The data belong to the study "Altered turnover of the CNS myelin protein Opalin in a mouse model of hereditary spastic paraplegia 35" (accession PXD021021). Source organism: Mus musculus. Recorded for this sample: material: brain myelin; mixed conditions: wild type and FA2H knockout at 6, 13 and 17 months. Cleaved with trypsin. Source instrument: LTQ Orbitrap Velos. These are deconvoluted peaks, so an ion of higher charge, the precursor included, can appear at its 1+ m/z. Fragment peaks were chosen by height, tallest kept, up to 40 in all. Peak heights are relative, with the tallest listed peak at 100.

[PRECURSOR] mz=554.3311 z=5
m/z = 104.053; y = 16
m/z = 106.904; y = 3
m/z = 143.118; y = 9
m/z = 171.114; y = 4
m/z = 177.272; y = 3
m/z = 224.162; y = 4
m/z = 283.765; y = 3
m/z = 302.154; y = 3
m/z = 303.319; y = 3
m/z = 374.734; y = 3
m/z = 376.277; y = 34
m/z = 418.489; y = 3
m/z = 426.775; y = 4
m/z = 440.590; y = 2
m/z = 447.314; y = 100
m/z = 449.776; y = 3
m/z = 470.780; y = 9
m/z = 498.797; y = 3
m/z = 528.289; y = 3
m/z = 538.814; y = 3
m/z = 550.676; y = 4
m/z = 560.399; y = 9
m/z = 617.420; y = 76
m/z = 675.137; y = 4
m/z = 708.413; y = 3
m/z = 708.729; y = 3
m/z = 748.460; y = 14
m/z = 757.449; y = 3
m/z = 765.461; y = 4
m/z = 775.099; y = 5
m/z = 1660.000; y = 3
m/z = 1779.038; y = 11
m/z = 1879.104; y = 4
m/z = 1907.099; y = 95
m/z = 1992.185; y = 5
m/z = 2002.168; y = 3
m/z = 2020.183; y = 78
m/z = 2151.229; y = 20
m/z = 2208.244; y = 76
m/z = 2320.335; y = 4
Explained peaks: 104.053 imm. M, 143.118 int(GI-CO), 171.114 int(GI), 224.162 y2^2, 302.154 int(LMG), 374.734 y5^2, 376.277 y1, 426.775 b3^2, 447.314 y2, 550.676 b8^3, 560.399 y3, 617.420 y4, 748.460 y5, 1779.038 b9, 1879.104 a10, 1907.099 b10, 1992.185 a11, 2002.168 b11-H2O, 2020.183 b11, 2151.229 b12, 2208.244 b13
Ranking:
- (+229.16)-QK(+229.16)HPDK(+229.16)DLEQLMGIAK(+229.16) | 99%
Elemental formula: C112[13C]16H215N27[15N]4O33S
Precursor mass error: -1.7 ppm
Bonds covered: 9 of 15
Precursor neutral mass: 2766.619 Da
Stretches of unproven order: Q1-H3, P4-L8